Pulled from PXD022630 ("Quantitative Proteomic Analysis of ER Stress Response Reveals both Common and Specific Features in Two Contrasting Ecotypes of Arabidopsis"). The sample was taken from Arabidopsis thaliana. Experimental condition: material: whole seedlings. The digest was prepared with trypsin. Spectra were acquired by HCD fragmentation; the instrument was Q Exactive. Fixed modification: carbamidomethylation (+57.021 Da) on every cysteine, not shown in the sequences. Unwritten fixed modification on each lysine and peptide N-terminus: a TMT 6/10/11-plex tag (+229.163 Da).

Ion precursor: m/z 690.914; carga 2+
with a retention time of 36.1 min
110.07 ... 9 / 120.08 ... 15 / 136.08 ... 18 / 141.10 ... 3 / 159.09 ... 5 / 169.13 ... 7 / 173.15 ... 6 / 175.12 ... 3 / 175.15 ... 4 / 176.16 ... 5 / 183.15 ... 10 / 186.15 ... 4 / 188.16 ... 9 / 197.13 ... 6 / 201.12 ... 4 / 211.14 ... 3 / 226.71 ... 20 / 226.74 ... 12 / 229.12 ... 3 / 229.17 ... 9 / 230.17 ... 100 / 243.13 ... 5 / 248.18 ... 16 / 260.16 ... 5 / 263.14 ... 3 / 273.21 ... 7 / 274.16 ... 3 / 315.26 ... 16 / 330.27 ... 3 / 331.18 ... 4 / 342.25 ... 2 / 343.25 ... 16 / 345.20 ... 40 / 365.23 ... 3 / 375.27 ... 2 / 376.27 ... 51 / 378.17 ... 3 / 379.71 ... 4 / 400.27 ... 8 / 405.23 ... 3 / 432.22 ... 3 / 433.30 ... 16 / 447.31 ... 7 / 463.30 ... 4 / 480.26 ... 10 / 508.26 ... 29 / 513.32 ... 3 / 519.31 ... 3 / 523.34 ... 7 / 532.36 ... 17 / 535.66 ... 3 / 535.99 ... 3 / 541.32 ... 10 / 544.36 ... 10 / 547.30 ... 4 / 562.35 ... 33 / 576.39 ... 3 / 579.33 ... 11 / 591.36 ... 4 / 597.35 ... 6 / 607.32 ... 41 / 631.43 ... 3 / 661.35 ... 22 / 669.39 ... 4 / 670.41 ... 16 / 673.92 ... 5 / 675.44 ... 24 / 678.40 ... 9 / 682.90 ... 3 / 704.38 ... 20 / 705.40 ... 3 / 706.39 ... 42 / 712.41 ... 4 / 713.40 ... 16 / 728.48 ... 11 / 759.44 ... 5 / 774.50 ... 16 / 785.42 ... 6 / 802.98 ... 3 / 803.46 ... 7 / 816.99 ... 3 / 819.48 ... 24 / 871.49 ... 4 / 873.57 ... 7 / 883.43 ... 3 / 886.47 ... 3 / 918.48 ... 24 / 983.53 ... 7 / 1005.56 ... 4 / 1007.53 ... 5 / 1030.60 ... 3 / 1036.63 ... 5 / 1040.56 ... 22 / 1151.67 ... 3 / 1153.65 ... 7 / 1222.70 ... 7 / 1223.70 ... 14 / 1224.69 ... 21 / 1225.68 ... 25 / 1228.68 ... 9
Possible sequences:
#1 DYVVLWK, 0.99
PTMs: only the fixed ones
Elemental formula: C62[13C]8H107N11[15N]2O15
Intensity explained: 43%
Bond coverage: 6 of 6
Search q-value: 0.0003
Protein: Ferredoxin-thioredoxin reductase subunit A2, chloroplastic (FTRA2, Q8LBP6)
Protein positions: 138-144
Order not fixed by the main ion series: none
Assignments: 136.08 = Imm-Y; 159.09 = Imm-W; 230.17 = whole tag; 345.20 = b1; 376.27 = y1; 480.26 = a2; 508.26 = b2; 562.35 = y2; 579.33 = a3; 607.32 = b3; 675.44 = y3; 678.40 = a4; 706.39 = b4; 774.50 = y4; 819.48 = b5; 873.57 = y5; 1005.56 = b6; 1036.63 = y6
Likely also present: IGPTDFFK/2 at m/z 691.91, with 400.27 = b2; 523.34 = y2; 670.41 = y3; 713.40 = b5; 886.47 = y5; 983.53 = y6; 1007.53 = b7; 1040.56 = y7